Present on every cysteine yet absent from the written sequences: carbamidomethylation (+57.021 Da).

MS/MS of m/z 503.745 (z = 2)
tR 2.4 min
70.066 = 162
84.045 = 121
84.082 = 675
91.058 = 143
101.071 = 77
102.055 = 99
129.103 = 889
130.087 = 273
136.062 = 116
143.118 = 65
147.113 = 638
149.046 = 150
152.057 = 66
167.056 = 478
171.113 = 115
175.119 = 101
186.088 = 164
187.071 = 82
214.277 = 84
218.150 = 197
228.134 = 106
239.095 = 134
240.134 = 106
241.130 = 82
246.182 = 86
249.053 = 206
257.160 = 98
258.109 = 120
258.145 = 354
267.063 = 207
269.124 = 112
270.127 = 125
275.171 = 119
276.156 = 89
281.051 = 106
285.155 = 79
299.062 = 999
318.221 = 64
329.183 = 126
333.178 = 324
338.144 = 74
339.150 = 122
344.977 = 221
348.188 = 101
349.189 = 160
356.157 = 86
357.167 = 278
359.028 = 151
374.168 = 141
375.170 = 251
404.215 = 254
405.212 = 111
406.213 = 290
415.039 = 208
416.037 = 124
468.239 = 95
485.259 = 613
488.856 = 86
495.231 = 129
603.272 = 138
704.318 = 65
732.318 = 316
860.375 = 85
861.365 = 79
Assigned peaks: {"E-H2O immonium": 84.05, "K-NH3 immonium": 84.08, "Q immonium": 101.07, "E immonium": 102.06, "y1-H2O": 129.10, "y1-NH3": 130.09, "y1": 147.11, "b2-NH3": 241.13, "y2-H2O": 257.16, "y2-NH3": 258.15, "y2": 275.17, "y6++": 375.17, "y3": 404.22, "precursor-NH3++": 495.23, "b5": 603.27, "a6": 704.32, "b6": 732.32, "b7": 860.38}
Plausible peptides:
* TRESEEQK, probability 98%
PTMs: none | Elemental formula: C39H67N13O18 | Calculated monoisotopic mass: 1005.4727 Da | Bonds covered: 4 of 7 | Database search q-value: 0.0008 | Species: Homo sapiens | Residues whose order the peaks leave open: T1-R2, E3-E5

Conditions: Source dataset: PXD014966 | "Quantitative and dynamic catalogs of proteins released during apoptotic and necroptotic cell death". In terms of species, the sample is from Homo sapiens. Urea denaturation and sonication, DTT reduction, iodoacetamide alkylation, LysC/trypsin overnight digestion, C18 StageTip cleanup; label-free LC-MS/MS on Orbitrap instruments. Sample conditions: time: 7 h; method: label-free. Peptides were produced with trypsin as the protease. The experiment used HCD for fragmentation.